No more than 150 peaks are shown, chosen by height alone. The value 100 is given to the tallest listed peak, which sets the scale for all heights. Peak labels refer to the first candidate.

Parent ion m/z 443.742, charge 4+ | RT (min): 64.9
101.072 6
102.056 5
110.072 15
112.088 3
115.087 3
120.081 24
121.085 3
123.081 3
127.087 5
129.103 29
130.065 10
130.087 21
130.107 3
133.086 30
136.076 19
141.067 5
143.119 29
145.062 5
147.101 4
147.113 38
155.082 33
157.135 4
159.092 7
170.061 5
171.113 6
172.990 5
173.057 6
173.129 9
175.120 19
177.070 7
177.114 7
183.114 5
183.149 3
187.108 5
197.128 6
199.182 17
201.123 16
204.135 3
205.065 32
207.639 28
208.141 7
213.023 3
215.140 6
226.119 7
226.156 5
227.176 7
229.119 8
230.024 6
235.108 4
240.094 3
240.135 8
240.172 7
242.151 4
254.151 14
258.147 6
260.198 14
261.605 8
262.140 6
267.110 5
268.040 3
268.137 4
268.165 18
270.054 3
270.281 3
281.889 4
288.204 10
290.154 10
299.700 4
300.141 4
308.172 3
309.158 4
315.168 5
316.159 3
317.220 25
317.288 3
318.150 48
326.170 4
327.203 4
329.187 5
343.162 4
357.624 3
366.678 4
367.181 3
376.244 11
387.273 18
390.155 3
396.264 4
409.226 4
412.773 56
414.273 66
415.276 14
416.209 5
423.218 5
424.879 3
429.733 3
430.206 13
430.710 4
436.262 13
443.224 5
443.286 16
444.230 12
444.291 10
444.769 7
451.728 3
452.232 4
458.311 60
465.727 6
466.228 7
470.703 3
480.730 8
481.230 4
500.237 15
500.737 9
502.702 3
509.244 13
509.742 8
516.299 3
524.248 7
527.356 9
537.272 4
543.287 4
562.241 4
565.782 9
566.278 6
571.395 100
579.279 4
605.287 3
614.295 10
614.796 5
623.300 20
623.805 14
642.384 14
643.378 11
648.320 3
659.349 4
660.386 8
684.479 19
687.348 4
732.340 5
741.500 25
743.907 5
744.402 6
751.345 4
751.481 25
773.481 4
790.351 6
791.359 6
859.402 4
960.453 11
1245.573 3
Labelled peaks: 147.113: y1 +K, 260.198: y2 +I, 317.220: y3 +G, 414.273: y4 +P, 207.639: y4 2+, 527.356: y5 +L, 642.384: y6 +D, 743.907: y14 2+, 173.057: b2 +N[Deamidated]G, 343.162: b4 +IG, 859.402: b8, 430.206: b8 2+, 465.727: b9 2+ +A, 509.244: b10 2+ +S, 565.782: b11 2+ +I, 623.300: b12 2+ +D, 129.103: y1-H2O, 130.087: y1-NH3, 396.264: y4-H2O, 500.237: b10-H2O 2+, 614.295: b12-H2O 2+, 145.062: a2, 258.147: a3, 315.168: a4, 268.165: int. LPG, 308.172: int. GIH, 326.170: int. DLP, 102.056: imm E, 110.072: imm H, 130.107: y1-H2O M+1, 208.141: y4 2+ M+1, 415.276: y4 M+1, 430.710: b8 2+ M+1, 500.737: b10-H2O 2+ M+1, 509.742: b10 2+ M+1, 614.796: b12-H2O 2+ M+1, 623.805: b12 2+ M+1
Best match: N[Deamidated]GIGIHEHASIDLPGIK, 98%
Modifications: deamidation on N1
Molecular formula: C78H126N22O25
Cleavages seen: 12 of 16
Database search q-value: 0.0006
Protein match: DNA damage-binding protein 1 (DDB1, Q16531)
Residues: 392-408
Organism: Homo sapiens
Residues the ladder does not order: N1-G2, I5-H8

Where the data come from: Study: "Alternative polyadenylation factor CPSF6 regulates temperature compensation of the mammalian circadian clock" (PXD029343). Organism(s): Homo sapiens. Sample conditions: strain: U-2 OS; material: cells. Protease: trypsin. Measured on Q Exactive HF (HCD).